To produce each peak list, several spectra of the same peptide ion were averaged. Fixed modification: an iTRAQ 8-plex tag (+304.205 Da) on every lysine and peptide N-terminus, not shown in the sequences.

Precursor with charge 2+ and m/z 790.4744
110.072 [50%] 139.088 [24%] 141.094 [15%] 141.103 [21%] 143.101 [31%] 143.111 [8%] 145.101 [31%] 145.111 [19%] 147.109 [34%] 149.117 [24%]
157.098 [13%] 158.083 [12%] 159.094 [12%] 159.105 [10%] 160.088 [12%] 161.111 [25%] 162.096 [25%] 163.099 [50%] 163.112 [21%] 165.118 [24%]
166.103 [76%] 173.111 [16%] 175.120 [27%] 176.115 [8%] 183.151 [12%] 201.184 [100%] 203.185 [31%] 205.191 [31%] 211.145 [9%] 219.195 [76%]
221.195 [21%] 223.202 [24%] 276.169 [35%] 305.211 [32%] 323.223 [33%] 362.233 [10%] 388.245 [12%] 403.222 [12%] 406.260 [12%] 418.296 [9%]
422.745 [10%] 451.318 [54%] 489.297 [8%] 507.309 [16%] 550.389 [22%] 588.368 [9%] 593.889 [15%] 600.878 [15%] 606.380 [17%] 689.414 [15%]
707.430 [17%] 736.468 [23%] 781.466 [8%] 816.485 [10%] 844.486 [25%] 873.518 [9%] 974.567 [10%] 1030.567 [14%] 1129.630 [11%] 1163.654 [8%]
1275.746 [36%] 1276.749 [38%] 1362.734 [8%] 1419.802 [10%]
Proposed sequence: TTVTHWVK (0.99)
Elemental formula: C59[13C]14H118N18[15N]2O18 | Intensity explained: 26% | Bonds covered: 7 of 7 | From protein: Thymidylate kinase (tmk, P0A720) | Position in protein: 202-209 | Protein's organism: Escherichia coli
Explained peaks: y1 = 451.318; Imm-H = 110.072; tag ion = 305.211; b5 = 844.486; y3 = 736.468; y2 = 550.389; b3 = 606.380; b4 = 707.430; b2 = 507.309; b4-H2O = 689.414; b6 = 1030.567; Imm-W = 159.094; b1 = 406.260; b7 = 1129.630; b5(2+) = 422.745; y5 = 974.567; a5 = 816.485; b3-H2O = 588.368; y4 = 873.518; b2-H2O = 489.297; precursor-H2O(2+) = 781.466

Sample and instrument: This sample is of Escherichia coli origin. Fragmentation used: HCD.